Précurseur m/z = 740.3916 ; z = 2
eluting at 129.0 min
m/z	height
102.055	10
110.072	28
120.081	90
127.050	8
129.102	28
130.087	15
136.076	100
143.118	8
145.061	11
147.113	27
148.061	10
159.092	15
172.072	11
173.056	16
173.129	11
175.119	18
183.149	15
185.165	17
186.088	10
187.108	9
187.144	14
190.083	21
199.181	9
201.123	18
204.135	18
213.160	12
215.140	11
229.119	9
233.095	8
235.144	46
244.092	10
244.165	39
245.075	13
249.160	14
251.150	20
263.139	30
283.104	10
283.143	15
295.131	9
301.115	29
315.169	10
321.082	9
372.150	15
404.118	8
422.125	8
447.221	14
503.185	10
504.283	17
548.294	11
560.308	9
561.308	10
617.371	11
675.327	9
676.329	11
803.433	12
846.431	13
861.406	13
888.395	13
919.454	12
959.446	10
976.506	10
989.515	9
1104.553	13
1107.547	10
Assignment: VYIDSVADLPYPK - 99%
PTMs: none | Elemental formula: C70H106N14O21 | Monoisotopic mass: 1478.7657 Da | Intensity explained: 33% | Cleavages seen: 8 of 12 | From protein: C2 domain-containing protein (esyt-2, A0A679L8R0) | Location: 427-439 | Protein's organism: Caenorhabditis elegans
Peak annotations: {"imm Y": 136.076, "a2": 235.144, "y2": 244.165, "b2": 263.139, "y1-H2O": 129.102, "y1": 147.113, "y4": 504.283, "y1-NH3": 130.087, "y10": 1104.553, "y7": 803.433, "y5": 617.371, "b9": 976.506, "y9": 989.515}

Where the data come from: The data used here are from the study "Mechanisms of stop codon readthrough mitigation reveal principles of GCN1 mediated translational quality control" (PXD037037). Species listed for the study: Caenorhabditis elegans and Homo sapiens. The proteins underwent trypsin digestion. Recorded with HCD fragmentation (instrument: Q Exactive HF).